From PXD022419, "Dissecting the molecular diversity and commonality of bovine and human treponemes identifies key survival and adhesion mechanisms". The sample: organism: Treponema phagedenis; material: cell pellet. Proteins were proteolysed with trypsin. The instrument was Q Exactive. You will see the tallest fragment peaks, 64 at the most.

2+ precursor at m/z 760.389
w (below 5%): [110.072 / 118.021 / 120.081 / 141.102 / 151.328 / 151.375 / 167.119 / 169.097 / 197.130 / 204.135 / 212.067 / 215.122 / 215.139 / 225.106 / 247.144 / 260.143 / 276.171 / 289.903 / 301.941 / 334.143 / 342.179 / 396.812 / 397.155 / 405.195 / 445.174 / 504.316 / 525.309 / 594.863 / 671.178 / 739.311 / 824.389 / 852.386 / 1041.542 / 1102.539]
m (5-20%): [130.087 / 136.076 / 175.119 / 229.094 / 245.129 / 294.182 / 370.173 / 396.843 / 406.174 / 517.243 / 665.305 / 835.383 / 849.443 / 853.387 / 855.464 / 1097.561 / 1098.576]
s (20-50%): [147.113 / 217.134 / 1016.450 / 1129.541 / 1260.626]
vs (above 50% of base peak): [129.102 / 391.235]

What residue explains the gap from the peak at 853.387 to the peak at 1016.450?
Delta = 163.063; match: tyrosine (Y) (residue mass 163.063).

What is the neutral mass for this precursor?
That works out to 1518.763 Da: (m/z − 1.00728) × 2.

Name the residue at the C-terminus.
Lysine [K].

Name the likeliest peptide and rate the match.
1) KMYGGQSTYIPFK (99%)

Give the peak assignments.
y3 391.235
y1-18 129.102
b9 1016.450
b10 1129.541
internal PF-28 217.134
y1 147.113
y11 1260.626
y2 294.182
y1-17 130.087
internal PF 245.129
Imm-Y 136.076
b8 853.387
b8-18 835.383
y10 1097.561
internal YGGQ 406.174
b6 665.305
y7 855.464
y4 504.316
b2 260.143
Imm-F 120.081
b3-18 405.195
y2-18 276.171

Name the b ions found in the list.
b2, b6, b8, b9 and b10.

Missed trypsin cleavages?
Count: 1. Location: after K1.

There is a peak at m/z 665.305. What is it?
m/z 665.305 = b6; the first 6 residues (KMYGGQ), charge 1+.